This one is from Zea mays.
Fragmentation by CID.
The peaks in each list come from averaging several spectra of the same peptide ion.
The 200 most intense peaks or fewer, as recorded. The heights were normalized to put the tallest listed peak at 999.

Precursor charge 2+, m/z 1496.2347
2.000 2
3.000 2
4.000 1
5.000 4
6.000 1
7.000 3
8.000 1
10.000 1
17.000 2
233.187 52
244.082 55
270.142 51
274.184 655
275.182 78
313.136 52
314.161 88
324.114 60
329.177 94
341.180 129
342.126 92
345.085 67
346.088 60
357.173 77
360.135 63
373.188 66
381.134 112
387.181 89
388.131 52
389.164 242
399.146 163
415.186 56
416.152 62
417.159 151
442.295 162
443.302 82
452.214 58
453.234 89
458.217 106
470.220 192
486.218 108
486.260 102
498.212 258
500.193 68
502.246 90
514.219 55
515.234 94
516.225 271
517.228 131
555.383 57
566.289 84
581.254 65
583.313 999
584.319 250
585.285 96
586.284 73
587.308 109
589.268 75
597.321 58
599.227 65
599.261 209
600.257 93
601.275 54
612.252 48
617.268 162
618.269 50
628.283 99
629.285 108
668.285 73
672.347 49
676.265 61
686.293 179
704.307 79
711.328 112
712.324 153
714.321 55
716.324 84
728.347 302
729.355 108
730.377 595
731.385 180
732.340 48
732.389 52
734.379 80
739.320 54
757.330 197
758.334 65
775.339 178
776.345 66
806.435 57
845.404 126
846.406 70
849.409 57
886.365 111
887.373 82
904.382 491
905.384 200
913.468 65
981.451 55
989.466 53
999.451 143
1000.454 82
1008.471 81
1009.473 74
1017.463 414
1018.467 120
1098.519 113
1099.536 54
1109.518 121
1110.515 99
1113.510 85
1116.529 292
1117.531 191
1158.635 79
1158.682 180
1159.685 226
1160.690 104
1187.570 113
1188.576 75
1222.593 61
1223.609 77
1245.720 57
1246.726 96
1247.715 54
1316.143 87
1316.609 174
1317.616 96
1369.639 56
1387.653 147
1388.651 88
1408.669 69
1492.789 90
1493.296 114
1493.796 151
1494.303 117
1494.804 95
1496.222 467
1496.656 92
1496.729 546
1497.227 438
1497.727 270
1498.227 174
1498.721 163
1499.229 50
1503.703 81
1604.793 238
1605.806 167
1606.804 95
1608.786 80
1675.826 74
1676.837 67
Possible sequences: {"EETGVTSAEIVAEAPVWLTYDFPPDVR": 0.99}
PTMs: none
Intensity explained: 64%
Order not shown by the fragments: E1-T3, P15-V16, P24-D25, V26-R27
Matched peaks:
mz,ion
274.18,y2+
342.13,b3-H2O+
360.14,b3+
387.18,internal ETGV
389.16,a4+
399.15,b4-H2O+
417.16,b4+
486.26,y4+
498.21,b5-H2O+
516.23,b5+
517.23,b5+ iso1
566.29,y5-NH3+
583.31,y5+
584.32,y5+ iso1
589.27,a6+
599.26,b6-H2O+
600.26,b6-H2O+ iso1
617.27,b6+
618.27,b6+ iso1
686.29,b7-H2O+
704.31,b7+
730.38,y6+
731.39,y6+ iso1
732.39,y6+ iso2
757.33,b8-H2O+
758.33,b8-H2O+ iso1
775.34,b8+
776.35,b8+ iso1
845.40,y7+
846.41,y7+ iso1
886.37,b9-H2O+
887.37,b9-H2O+ iso1
904.38,b9+
905.38,b9+ iso1
989.47,a10+
999.45,b10-H2O+
1000.45,b10-H2O+ iso1
1008.47,y8+
1009.47,y8+ iso1
1017.46,b10+
1018.47,b10+ iso1
1098.52,b11-H2O+
1099.54,b11-H2O+ iso1
1109.52,y9+
1110.52,y9+ iso1
1116.53,b11+
1117.53,b11+ iso1
1187.57,b12+
1188.58,b12+ iso1
1222.59,y10+
1223.61,y10+ iso1
1316.61,b13+
1317.62,b13+ iso1
1369.64,b14-H2O+
1387.65,b14+
1388.65,b14+ iso1
1408.67,y11+
1496.22,prec++
1496.73,prec++ iso1
1497.23,prec++ iso2
1497.73,prec++ iso3
1604.79,y13+
1605.81,y13+ iso1
1606.80,y13+ iso2
1675.83,y14+
1676.84,y14+ iso1